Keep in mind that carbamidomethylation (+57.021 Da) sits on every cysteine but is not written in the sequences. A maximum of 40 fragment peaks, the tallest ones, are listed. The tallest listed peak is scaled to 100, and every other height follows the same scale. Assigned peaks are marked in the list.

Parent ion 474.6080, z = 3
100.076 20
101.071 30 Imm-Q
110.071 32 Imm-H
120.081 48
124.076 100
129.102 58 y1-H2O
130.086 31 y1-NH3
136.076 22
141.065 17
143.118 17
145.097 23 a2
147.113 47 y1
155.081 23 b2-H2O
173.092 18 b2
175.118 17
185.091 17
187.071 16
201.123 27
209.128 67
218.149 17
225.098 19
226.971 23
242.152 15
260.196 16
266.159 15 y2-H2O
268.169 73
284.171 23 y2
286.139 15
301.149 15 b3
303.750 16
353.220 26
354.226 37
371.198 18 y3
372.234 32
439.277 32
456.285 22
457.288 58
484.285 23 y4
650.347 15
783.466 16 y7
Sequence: ATQAGIPSLVISHK
Conf.: 99%
Mods: none
Formula: C63H108N18O19
Precursor mass error: -1.2 ppm
Matched intensity: 32%
Bonds covered: 7 of 13
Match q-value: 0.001
Measured neutral mass: 1420.802 Da
Order not shown by the fragments: A1-T2, A4-P7, S8-V10

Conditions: Derived from Drosophila melanogaster. The study asks how Drosophila Neuroligin 2 (DNlg2) controls F-actin assembly at the neuromuscular junction. Mass spectrometry was used to find DNlg2-interacting proteins. One experiment used GFP-Trap pull-down of EGFP-tagged DNlg2 against a GFP-only control. The other used GST pull-downs of the extracellular and intracellular DNlg2 fragments incubated with adult fly head lysate. Conditions of this sample: extract: affinity pull-down. Digestion enzyme: trypsin. Recorded with HCD fragmentation (instrument: Q Exactive).